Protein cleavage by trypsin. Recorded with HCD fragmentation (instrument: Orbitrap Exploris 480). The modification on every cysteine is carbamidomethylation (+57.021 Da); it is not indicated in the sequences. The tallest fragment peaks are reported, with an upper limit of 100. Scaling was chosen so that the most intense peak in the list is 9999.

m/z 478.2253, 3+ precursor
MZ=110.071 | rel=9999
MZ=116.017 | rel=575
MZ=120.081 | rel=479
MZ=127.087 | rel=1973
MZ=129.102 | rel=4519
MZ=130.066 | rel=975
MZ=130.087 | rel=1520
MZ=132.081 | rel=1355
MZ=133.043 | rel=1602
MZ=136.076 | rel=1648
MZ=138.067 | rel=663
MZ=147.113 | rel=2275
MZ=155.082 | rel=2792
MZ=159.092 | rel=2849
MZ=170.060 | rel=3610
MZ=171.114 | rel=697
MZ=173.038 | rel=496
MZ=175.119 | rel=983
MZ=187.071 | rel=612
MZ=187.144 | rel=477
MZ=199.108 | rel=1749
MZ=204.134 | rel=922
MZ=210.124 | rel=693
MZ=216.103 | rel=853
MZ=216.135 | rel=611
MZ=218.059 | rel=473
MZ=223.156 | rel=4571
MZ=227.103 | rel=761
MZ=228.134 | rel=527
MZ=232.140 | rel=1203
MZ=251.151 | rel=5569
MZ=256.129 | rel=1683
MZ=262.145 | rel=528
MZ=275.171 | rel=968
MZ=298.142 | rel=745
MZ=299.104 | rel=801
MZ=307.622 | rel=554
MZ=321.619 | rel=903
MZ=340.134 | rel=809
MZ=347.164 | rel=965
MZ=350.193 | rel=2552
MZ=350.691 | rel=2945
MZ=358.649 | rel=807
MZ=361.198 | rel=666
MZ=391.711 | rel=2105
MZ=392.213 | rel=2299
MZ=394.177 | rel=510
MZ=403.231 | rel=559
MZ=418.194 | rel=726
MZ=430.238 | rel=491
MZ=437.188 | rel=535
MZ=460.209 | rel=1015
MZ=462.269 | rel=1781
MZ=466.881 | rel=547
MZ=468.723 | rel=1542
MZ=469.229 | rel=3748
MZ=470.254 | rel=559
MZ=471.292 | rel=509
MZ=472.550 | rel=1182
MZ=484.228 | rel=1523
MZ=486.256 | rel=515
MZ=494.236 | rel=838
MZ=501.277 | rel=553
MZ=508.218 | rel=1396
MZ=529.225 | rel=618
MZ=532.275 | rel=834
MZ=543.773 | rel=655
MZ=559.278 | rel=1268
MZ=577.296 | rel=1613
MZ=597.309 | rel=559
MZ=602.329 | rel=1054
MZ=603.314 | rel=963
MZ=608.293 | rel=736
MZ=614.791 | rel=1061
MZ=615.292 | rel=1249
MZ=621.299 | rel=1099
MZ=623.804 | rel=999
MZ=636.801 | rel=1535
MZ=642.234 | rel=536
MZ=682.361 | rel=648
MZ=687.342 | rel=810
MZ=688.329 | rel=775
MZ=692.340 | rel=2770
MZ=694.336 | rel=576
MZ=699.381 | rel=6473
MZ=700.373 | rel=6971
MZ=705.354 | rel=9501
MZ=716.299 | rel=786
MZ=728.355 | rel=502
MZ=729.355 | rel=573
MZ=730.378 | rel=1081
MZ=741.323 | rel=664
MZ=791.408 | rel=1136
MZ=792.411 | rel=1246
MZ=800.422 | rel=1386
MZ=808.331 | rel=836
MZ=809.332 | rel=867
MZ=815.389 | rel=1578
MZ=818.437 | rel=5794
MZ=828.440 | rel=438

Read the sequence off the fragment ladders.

The precursor sits at m/z 478.2253 with charge 3+, so the neutral mass is 1431.654 Da.

The y series goes from the C-terminus, and its starting value is water plus a proton (19.018):
y1 147.113: +128.095 = K
y2 204.134: +57.021 = G
y3 275.171: +71.037 = A
y4 403.231: +128.060 = Q
y5 532.275: +129.044 = E
y6 603.314: +71.039 = A
y7 700.373: +97.059 = P
y8 815.389: +115.016 = D
Taking the last y ion from MH+ leaves 617.27 = an unresolved gap

From these steps alone: [617.27]DPAEQAGK.

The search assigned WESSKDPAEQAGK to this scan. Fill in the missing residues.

617.27: WESSK, 617.281 by calculation
The peptide's calculated mass is 1431.663 Da.

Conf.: 90%
Interpreted peaks:
| m/z | ion |
|---|---|
| 129.102 | y1-H2O |
| 130.087 | y1-NH3 |
| 147.113 | y1 |
| 159.092 | W immonium |
| 204.134 | y2 |
| 275.171 | y3 |
| 350.691 | y7²⁺ |
| 358.649 | b6-NH3²⁺ |
| 403.231 | y4 |
| 472.550 | precursor-NH3³⁺ |
| 532.275 | y5 |
| 559.278 | y11²⁺ |
| 603.314 | y6 |
| 614.791 | y12-H2O²⁺ |
| 615.292 | y12-NH3²⁺ |
| 623.804 | y12²⁺ |
| 682.361 | y7-H2O |
| 700.373 | y7 |
| 716.299 | b6-NH3 |
| 815.389 | y8 |
Looks chimeric with: HLQDLSSR/2 at m/z 478.25, with y1 175.119, b2 251.151, y4 462.269, b4 494.236, y5 577.296, y6 705.354, y7 818.437